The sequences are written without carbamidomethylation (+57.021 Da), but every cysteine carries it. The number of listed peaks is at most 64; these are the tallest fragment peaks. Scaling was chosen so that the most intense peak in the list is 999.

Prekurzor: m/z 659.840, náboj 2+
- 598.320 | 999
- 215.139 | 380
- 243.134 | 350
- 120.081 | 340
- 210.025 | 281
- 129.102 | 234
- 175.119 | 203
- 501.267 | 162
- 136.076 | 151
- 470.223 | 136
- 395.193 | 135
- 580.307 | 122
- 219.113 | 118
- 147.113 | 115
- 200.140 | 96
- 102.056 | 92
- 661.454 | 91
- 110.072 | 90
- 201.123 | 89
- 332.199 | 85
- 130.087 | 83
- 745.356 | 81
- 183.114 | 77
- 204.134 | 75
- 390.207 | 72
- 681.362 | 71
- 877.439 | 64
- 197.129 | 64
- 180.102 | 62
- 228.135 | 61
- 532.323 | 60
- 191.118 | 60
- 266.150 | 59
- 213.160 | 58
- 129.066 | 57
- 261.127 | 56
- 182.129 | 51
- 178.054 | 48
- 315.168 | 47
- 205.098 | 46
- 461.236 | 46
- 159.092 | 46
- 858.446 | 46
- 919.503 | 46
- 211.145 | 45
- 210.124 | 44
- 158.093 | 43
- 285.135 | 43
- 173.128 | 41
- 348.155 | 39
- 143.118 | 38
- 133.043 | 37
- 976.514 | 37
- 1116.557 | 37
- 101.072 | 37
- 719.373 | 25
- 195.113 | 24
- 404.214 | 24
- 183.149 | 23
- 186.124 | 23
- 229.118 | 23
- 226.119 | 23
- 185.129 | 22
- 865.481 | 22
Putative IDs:
#1 LEFALM(ox)PPAEGK | near certain, 99%
Mods: oxidation on M6 | Monoisotopic mass: 1317.6639 Da | Order taken from the database: L1-E2, F3-A4, A9-E10
Peak identities: 102.056 [E immonium], 120.081 [F immonium], 129.102 [y1-H2O+], 130.087 [y1-NH3+], 147.113 [y1+], 185.129 [internal-AL], 186.124 [y2-H2O+], 191.118 [internal-FA-CO], 195.113 [internal-PP], 204.134 [y2+], 215.139 [a2+], 219.113 [internal-FA], 243.134 [b2+], 261.127 [internal-LM(ox)], 266.150 [internal-PPA], 315.168 [y3-H2O+], 332.199 [internal-FAL], 348.155 [internal-EFA], 395.193 [internal-PPAE], 404.214 [y4+], 461.236 [b4+], 501.267 [y5+], 580.307 [y6-H2O+], 598.320 [y6+], 681.362 [y7-CH4SO+], 745.356 [y7+], 858.446 [y8+], 865.481 [y9-CH4SO+]

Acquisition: The sample analysed here came from Homo sapiens. Experimental condition: material: ejaculated spermatozoa. Digestion: trypsin. Ion dissociation was performed by HCD.